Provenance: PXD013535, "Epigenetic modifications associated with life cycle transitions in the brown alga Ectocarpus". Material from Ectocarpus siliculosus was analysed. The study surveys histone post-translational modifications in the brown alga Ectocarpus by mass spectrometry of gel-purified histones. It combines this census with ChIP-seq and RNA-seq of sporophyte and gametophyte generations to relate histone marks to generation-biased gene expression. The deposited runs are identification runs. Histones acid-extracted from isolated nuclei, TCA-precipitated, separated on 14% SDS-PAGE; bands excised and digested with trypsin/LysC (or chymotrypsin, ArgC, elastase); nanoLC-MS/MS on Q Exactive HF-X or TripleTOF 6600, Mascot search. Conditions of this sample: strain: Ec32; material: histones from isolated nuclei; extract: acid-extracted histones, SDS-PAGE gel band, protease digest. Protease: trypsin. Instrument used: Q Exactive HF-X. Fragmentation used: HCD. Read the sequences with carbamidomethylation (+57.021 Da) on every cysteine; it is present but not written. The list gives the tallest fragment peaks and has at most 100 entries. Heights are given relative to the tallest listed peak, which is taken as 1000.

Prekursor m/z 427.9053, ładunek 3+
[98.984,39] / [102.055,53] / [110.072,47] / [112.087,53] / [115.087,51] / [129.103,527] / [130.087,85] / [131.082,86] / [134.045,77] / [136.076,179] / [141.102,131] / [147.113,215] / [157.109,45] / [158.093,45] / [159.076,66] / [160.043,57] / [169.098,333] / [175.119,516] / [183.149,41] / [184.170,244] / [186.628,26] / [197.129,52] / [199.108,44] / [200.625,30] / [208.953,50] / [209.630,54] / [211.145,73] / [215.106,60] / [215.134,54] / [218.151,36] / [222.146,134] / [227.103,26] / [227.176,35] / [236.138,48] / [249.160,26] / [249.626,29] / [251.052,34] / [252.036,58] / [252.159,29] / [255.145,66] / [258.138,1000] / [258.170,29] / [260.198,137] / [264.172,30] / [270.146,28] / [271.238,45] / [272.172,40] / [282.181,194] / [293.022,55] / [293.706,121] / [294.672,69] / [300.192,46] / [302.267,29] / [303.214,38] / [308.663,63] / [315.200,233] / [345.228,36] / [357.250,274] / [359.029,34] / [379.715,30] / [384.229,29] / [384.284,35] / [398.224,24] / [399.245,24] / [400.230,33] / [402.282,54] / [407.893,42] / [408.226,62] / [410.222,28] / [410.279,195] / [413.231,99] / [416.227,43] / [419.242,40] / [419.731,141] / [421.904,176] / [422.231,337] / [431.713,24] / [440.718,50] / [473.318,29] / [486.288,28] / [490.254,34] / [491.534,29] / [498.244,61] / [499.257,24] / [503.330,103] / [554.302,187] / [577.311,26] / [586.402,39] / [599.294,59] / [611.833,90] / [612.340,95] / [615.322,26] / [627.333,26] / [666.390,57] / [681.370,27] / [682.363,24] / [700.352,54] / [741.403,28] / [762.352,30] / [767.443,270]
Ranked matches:
#1 RRSDTYTVKR [99%]
Modifications: none
Molecular formula: C53H92N20O17
Theoretical neutral mass: 1280.6949 Da
Mass error: -0.7 ppm
Cleavages seen: 8 of 9
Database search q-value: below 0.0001
From protein: ATP synthase gamma chain, chloroplastic (ATP, D8LBF0)
Species: Ectocarpus siliculosus
Observed mass: 1280.694 Da
Order not fixed by the main ion series: none
Explained peaks: 112.087 is R-NH3 immonium | 136.076 is Y immonium | 157.109 is b2^2+ | 158.093 is y1-NH3 | 175.119 is y1 | 200.625 is b3^2+ | 249.626 is b4-NH3^2+ | 258.138 is b4^2+ | 303.214 is y2 | 308.663 is b5^2+ | 384.229 is y6^2+ | 402.282 is y3 | 421.904 is precursor-H2O^3+ | 422.231 is precursor-NH3^3+ | 431.713 is b7-H2O^2+ | 440.718 is b7^2+ | 490.254 is b8^2+ | 498.244 is b4-NH3 | 503.330 is y4 | 554.302 is b9^2+ | 599.294 is b5-NH3 | 666.390 is y5 | 762.352 is b6-NH3 | 767.443 is y6